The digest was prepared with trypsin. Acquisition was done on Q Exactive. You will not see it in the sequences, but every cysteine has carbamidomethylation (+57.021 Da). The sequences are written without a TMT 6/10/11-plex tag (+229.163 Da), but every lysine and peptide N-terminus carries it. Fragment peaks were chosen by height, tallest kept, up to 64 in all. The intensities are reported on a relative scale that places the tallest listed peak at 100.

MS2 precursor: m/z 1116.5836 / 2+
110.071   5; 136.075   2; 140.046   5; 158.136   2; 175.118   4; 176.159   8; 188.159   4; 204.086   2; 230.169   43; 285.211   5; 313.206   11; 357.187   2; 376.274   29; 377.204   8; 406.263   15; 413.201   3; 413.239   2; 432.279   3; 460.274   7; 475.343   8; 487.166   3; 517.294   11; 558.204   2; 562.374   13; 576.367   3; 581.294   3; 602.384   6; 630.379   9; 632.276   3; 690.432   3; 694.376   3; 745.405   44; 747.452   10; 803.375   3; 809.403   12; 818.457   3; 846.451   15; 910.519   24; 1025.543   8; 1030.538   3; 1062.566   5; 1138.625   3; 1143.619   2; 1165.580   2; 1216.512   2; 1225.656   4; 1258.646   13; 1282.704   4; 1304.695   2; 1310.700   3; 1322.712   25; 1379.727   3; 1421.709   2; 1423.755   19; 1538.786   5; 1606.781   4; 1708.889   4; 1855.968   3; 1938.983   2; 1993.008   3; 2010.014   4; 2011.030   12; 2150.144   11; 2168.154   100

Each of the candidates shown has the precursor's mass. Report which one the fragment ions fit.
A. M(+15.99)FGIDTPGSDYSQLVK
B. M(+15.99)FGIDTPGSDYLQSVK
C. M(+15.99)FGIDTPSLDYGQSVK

C, M(+15.99)FGIDTPSLDYGQSVK.

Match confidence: 99%
Annotated peaks: y1 376.274, y2 475.343, y3 562.374, y4 690.432, y5 747.452, y6 910.519, y7 1025.543, y8 1138.625, y9 1225.656, y10 1322.712, y11 1423.755, y12 1538.786, y14 1708.889, y15 1855.968, b1 377.204, b3 581.294, b4 694.376, b5 809.403, y10-H2O 1304.695, b2-CH4SO 460.274, b3-CH4SO 517.294, b4-CH4SO 630.379, b5-CH4SO 745.405, b6-CH4SO 846.451, b8-CH4SO 1030.538, b9-CH4SO 1143.619, b10-CH4SO 1258.646, b11-CH4SO 1421.709, b13-CH4SO 1606.781, internal-PSLD 413.201, imm(Y) 136.075, whole tag 230.169